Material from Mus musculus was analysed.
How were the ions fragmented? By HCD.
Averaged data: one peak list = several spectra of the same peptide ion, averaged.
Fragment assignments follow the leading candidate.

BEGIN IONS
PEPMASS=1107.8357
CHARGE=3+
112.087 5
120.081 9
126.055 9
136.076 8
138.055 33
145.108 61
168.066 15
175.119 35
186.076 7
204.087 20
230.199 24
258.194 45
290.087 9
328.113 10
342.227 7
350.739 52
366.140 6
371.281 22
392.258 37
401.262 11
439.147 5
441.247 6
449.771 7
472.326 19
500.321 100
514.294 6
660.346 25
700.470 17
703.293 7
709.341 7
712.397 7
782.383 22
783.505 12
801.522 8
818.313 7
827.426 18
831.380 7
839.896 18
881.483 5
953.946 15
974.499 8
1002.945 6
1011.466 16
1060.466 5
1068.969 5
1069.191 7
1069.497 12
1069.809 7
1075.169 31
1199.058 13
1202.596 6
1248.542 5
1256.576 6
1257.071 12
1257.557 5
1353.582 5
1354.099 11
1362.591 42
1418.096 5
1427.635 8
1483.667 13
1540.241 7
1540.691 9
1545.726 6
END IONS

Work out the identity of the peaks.
b3+ 500.32, cleaved tag 145.11, y4++ 350.74, b1+ 258.19, y21-H3PO4++ 1362.59, y5-H3PO4++ 392.26, y1+ 175.12, precursor-H3PO4+++ 1075.17, y9-H3PO4++ 660.35, a1+ 230.20, b2+ 371.28, y11-H3PO4++ 782.38, a3+ 472.33, b6+ 827.43, y12-H3PO4++ 839.90, y4+ 700.47, y15-H3PO4++ 1011.47, y14-H3PO4++ 953.95, y23-H3PO4++ 1483.67, y18-H3PO4++ 1199.06, y5-H3PO4+ 783.51, y19-H3PO4++ 13C 1257.07, internal PDD 328.11, Imm-F 120.08, b7+ 974.50, Imm-Y 136.08, y4-NH3++ 342.23, internal PDDFLD 703.29, y6-H3PO4++ 449.77, y9++ 709.34, y11++ 831.38, b5+ 712.40, y14++ 1002.95, y19-H3PO4++ 1256.58, b12+ 1545.73, b9+ 1202.60, y7-H3PO4++ 514.29, y5++ 441.25, y5+ 881.48, y16-H3PO4++ 1068.97, Imm-R-NH3 112.09, y19-H3PO4++ 13C2 1257.56, y15++ 1060.47

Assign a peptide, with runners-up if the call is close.
[+144.1021]-IIEPDDFLDDLDDEDYEEDT[+79.9663]PK[+144.1021]RR
Certainty: 99%

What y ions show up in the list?
y1, y4, y5, y9, y11, y14 and y15.

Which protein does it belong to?
Zinc finger protein ubi-d4 (Dpf2, Q61103), residues 157 to 180.

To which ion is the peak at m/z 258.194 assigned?
The peak at m/z 258.194 is assigned to b1+, which represents the first residue (I), charge 1+.

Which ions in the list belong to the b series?
b1, b2, b3, b5, b6, b7, b9 and b12.